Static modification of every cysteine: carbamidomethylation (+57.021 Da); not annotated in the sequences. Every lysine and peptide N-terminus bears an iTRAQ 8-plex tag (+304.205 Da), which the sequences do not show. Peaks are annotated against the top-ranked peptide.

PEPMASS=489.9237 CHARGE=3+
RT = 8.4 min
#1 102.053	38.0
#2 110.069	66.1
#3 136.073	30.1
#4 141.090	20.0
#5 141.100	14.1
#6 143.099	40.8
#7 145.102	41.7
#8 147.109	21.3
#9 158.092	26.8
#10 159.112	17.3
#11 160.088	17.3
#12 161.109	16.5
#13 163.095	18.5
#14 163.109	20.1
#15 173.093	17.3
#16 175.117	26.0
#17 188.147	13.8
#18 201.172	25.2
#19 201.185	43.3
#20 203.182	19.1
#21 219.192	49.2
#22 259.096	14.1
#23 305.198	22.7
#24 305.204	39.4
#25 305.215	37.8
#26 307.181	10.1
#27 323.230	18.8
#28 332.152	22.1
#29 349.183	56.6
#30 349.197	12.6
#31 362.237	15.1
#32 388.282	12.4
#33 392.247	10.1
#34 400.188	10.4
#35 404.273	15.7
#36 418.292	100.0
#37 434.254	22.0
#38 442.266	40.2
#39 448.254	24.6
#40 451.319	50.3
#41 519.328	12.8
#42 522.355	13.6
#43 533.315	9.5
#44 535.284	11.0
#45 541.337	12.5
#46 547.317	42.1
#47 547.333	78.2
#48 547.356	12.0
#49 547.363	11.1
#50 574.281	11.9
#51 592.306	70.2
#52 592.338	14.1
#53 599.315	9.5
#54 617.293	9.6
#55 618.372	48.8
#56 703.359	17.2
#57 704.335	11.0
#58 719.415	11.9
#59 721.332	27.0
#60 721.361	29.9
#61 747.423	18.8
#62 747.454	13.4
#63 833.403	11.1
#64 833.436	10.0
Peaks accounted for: 175.12 y1, 349.18 y3, 448.25 y4, 535.28 y5, 592.31 y6, 721.36 y7, 418.29 b1, 547.33 b2, 618.37 b3, 747.42 b4, 158.09 y1-17, 332.15 y3-17, 704.34 y7-17, 305.22 intact tag
Candidate sequences: {"IEAEEGSVSSR": 0.99}
PTMs: only the fixed ones
Elemental formula: C53[13C]7H102N17[15N]O24
Bond coverage: 9 of 10
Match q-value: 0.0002
Observed mass: 1466.749 Da
Residues the ladder does not order: none

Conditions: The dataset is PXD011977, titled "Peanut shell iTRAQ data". Biological source: Arachis hypogaea. Conditions of this sample: run type: fraction series; material: shell; extract: high-pH reversed-phase peptide fraction; itraq channels: mixed treatment conditions. The digestion used trypsin. What were the spectra measured on? TripleTOF 5600.